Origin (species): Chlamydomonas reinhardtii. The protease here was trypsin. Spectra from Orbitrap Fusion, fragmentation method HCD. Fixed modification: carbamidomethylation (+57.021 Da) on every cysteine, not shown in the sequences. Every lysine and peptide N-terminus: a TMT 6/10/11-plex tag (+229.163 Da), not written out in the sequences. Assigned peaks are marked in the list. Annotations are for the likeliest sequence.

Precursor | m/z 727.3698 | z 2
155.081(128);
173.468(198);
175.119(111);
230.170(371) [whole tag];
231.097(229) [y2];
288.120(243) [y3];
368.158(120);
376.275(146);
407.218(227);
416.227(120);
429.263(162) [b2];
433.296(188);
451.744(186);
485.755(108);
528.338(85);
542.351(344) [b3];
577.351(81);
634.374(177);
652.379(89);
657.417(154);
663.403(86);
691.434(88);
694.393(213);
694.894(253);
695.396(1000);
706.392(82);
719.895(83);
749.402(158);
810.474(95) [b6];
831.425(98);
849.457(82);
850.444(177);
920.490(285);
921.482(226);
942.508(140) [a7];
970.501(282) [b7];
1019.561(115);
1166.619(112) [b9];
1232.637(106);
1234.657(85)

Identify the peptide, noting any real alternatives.
AQLPGNCPVGPD
Probability correct: 0.99
Other contenders: none